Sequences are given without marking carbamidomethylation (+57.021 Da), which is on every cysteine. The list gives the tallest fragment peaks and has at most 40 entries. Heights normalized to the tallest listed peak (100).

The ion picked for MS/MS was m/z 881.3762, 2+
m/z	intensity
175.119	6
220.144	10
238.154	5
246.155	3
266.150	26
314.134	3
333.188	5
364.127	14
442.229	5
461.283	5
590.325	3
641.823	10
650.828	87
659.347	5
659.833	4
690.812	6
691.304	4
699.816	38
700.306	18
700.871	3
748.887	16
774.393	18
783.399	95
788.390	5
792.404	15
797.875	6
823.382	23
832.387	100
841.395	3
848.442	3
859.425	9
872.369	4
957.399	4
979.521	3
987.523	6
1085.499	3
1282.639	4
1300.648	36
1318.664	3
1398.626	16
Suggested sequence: S(ph)PVPSEKAES(ph)EKSAR, probability 0.99
Molecular formula: C66H114N20O32P2; Share of listed intensity explained: 66%; Bonds covered: 9 of 14; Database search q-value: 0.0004; Source protein: Neurofilament protein (NF220, Q25388); Measured neutral mass: 1760.738 Da; Stretches of unproven order: P2-V3, P4-E6, A8-S10
Assigned peaks:
- 175.119: y1
- 246.155: y2
- 266.150: b3-H3PO4
- 314.134: PSE internal
- 333.188: y3
- 364.127: b3
- 442.229: PSEK internal
- 461.283: y4
- 590.325: y5
- 650.828: y12-H3PO4(2+)
- 659.347: y6-H3PO4
- 690.812: y12-H2O(2+)
- 691.304: y12-NH3(2+)
- 699.816: y12(2+)
- 748.887: y14-H3PO4(2+)
- 788.390: y7-H3PO4
- 797.875: y14(2+)
- 832.387: p-H3PO4(2+)
- 859.425: y8-H3PO4
- 872.369: p-H2O(2+)
- 957.399: y8
- 987.523: y9-H3PO4
- 1085.499: y9
- 1300.648: y12-H3PO4
- 1398.626: y12

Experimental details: The study's record names Homo sapiens and Doryteuthis pealeii. Proteins were cut into peptides with trypsin. The mass spectrometer used was Orbitrap Exploris 480, with HCD as the fragmentation method.